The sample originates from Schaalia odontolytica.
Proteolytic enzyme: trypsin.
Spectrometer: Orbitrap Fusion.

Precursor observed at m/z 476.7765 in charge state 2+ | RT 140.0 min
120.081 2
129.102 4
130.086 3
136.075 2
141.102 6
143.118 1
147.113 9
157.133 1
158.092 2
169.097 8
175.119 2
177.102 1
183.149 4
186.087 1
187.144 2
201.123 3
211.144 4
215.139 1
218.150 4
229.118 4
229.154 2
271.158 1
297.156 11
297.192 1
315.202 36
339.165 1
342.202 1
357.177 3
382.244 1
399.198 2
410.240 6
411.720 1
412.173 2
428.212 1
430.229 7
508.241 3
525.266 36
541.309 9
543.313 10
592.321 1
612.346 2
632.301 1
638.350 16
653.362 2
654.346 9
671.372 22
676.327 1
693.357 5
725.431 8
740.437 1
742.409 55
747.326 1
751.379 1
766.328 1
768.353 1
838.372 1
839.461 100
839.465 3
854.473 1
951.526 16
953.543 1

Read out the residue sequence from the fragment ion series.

The neutral mass is 951.538 Da for the 2+ precursor at m/z 476.7765.

y-ion ladder, read starting at the C-terminus, from H2O plus a proton (19.018):
y1 147.113: +128.095 = K
y2 218.150: +71.037 = A
y3 315.202: +97.052 = P
y4 430.229: +115.027 = D
y5 543.313: +113.084 = L/I
y6 671.372: +128.059 = Q
y7 742.409: +71.037 = A
y8 839.461: +97.052 = P
Taking the last y ion from MH+ leaves 113.08 = L/I

b series read N-terminus first; origin at a proton (1.007):
b2 211.144: +210.137 = a gap that could be L/I + P
b4 410.240: +199.096 = a gap that could be A + Q
b6 638.350: +228.110 = a gap that could be D + L/I, or E + V, or M + P
Delta mass, final b ion to full peptide (MH+ minus water): 296.19 = a gap that this step does not resolve

Spectrum assigned to IPAQIDPAK (calc. 951.539 Da). The masses do not tell L from I, so that choice is not read from the ladders.

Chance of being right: 99%
Fragment annotation: y1 +K (147.113), y2 +A (218.150), y3 +P (315.202), y4 +D (430.229), y5 +I (543.313), y6 +Q (671.372), y7 +A (742.409), y8 +P (839.461), b2 +IP (211.144), b4 +AQ (410.240), b6 +ID (638.350), y1-H2O (129.102), y1-NH3 (130.086), y2-NH3 (201.123), y3-H2O (297.192), y6-H2O (653.362), y6-NH3 (654.346), y8-NH3 2+ (411.720), a2 (183.149), a4 (382.244), PA-CO internal (141.102), PA internal (169.097), ID internal (229.118), PAQ internal (297.156), QID internal (357.177), AQID internal (428.212), PAQID internal (525.266)